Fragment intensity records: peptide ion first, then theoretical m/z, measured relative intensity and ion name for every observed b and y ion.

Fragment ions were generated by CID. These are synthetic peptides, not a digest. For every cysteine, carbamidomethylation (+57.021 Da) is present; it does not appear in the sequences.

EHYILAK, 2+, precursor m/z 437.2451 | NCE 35
744.440 = 2 y6
727.377 = 16 b6
656.340 = 6 b5
607.381 = 100 y5
543.256 = 3 b4
444.318 = 24 y4
430.172 = 7 b3
372.724 = 22 y6^2+
331.234 = 44 y3
267.109 = 22 b2
218.150 = 22 y2
147.113 = 12 y1

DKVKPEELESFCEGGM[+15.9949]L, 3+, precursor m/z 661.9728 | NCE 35
1158.481 = 2 y10
1045.396 = 4 y9
926.908 = 100 b16^2+
916.354 = 11 y8
870.895 = 3 y15^2+
853.391 = 42 b15^2+
829.322 = 4 y7
826.430 = 3 b7
824.880 = 10 b14^2+
821.360 = 2 y14^2+
796.369 = 29 b13^2+
731.848 = 10 b12^2+
682.253 = 8 y6
651.832 = 11 b11^2+
578.298 = 8 b10^2+
568.345 = 2 b5
534.782 = 16 b9^2+
522.223 = 5 y5
471.293 = 3 b4
470.261 = 7 b8^2+
413.719 = 4 b7^2+
393.180 = 4 y4
343.198 = 1 b3
279.137 = 2 y2
244.129 = 1 b2

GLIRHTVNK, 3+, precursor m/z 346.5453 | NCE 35
577.357 = 4 b5
461.272 = 12 y4
446.262 = 20 b8^2+
434.262 = 100 y7^2+
389.240 = 8 b7^2+
377.720 = 8 y6^2+
360.224 = 8 y3
289.182 = 24 b5^2+
284.197 = 8 b3
261.156 = 8 y2
231.140 = 8 y4^2+
171.113 = 8 b2